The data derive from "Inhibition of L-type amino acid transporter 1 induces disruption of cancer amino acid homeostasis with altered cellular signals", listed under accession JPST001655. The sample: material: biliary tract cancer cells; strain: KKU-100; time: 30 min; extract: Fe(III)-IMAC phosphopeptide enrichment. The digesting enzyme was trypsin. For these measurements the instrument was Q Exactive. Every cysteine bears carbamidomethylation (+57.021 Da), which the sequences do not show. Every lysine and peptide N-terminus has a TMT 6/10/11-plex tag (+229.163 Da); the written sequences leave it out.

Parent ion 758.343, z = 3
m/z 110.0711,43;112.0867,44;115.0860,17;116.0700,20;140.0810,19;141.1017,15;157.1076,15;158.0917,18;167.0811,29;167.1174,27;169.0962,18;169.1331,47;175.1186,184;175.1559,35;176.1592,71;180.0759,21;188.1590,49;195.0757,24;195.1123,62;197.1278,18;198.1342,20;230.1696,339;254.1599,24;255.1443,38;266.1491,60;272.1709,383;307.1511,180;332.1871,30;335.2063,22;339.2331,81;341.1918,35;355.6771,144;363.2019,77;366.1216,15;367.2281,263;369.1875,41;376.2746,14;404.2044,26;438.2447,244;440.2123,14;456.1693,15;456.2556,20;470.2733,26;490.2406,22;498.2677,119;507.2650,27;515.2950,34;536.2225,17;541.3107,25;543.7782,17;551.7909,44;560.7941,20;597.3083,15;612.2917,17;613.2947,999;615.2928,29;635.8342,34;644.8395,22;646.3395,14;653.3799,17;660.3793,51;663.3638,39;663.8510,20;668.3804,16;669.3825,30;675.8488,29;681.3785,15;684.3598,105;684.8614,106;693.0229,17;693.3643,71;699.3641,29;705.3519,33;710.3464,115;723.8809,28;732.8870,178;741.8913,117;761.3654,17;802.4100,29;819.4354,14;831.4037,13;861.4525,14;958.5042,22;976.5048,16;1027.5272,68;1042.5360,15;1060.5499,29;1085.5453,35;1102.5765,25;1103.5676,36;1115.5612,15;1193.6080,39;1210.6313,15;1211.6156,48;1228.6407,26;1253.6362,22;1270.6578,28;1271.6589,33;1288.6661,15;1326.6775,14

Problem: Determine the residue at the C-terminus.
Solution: R (arginine).

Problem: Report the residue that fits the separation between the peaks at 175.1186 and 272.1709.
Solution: Observed 97.0523, residue mass 97.0528, matched to proline (P).

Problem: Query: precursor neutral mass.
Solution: With 1.00728 as the proton mass, (m/z − 1.00728) × 3 = 2272.007 Da.

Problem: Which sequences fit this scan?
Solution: HMDPPPAPVQDRS[Phospho]PS[Phospho]PR
Probability correct: 0.99

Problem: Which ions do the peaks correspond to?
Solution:
110.0711 H immonium
112.0867 R-NH3 immonium
141.1017 int. PA-CO
157.1076 y1-H2O
158.0917 y1-NH3
167.1174 int. PP-CO
169.0962 int. PA
169.1331 int. PV-CO
175.1186 y1
195.1123 int. PP
197.1278 int. PV
230.1696 whole tag
254.1599 y2-H2O
255.1443 y2-NH3
266.1491 int. PPA
272.1709 y2
307.1511 b3(2+)
339.2331 a1
341.1918 y3-H3PO4
355.6771 b4(2+)
363.2019 int. PPPA
367.2281 b1
404.2044 b5(2+)
438.2447 y4-H3PO4
440.2123 int. PVQD
470.2733 a2
498.2677 b2
536.2225 y4
613.2947 b3
710.3464 b4

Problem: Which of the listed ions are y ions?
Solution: y1, y2 and y4.